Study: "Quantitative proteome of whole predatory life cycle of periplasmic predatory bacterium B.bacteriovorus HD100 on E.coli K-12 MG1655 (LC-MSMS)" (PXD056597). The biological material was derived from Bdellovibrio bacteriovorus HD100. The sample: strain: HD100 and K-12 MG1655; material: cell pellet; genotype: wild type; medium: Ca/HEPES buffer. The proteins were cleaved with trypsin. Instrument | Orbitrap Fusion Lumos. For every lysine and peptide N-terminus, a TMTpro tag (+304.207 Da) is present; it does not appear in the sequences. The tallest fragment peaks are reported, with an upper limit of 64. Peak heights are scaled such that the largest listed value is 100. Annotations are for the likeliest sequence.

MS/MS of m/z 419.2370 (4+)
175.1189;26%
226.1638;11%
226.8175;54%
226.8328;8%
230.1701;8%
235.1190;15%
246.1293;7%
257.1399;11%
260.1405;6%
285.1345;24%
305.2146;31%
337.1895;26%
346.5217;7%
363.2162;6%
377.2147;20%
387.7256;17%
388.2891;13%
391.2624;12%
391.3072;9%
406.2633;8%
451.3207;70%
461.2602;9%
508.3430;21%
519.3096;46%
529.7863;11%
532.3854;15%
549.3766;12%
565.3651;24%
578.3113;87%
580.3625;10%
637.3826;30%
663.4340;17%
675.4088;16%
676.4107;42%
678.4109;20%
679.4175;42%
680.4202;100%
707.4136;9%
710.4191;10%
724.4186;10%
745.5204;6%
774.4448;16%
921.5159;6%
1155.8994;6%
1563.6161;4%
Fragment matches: 226.1638 = y(1)^2, 305.2146 = cleaved tag, 346.5217 = b(6)^3, 377.2147 = b(4)^2, 387.7256 = y(4)^2, 451.3207 = y(1), 461.2602 = y(5)^2, 519.3096 = b(2), 529.7863 = y(6)^2, 578.3113 = y(7)^2, 580.3625 = y(2), 637.3826 = y(3), 774.4448 = y(4), 921.5159 = y(5)
Proposed peptides: {"DVPHFHGEK": "99%"}
Modifications: only the fixed ones
Calculated mass: 1672.9182 Da
Intensity explained: 39%
Backbone bonds with an ion: 7 of 8
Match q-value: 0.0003
Protein: FMN oxidoreductase (Bd2664, Q6MJV4)
Protein positions: 72-80
Taxon: Bdellovibrio bacteriovorus
Order not fixed by the main ion series: D1-V2